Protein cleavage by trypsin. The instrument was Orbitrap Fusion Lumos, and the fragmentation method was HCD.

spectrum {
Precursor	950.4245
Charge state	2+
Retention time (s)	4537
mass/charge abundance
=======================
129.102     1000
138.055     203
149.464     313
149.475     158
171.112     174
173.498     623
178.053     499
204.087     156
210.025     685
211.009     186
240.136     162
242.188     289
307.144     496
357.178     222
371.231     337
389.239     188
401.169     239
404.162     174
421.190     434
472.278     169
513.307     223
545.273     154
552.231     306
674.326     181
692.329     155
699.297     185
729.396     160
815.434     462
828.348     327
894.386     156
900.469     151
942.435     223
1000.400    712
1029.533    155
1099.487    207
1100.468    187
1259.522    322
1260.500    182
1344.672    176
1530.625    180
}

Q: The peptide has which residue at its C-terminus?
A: Lysine [K].

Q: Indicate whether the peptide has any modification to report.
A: Yes - carbamidomethylation on C7 and carbamidomethylation on C15.

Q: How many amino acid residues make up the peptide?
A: Residues: 16.

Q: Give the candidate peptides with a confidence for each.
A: LKEAAQC[Carbamidomethyl]VGDEFMNC[Carbamidomethyl]K
Conf.: very strong, 99%

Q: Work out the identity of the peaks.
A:
| m/z | ion |
|---|---|
| 129.102 | y1-18 |
| 1000.400 | y8 |
| 307.144 | y2 |
| 421.190 | y3 |
| 371.231 | b3 |
| 828.348 | y6 |
| 552.231 | y4 |
| 242.188 | b2 |
| 401.169 | int VGDE |
| 513.307 | b5 |
| 699.297 | y5 |
| 404.162 | y3-17 |
| 900.469 | b8 |

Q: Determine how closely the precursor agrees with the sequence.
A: The calculated m/z equals 950.4235; accordingly, the error equals +1.0 ppm.

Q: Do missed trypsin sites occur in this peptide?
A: 1 skipped, after K2.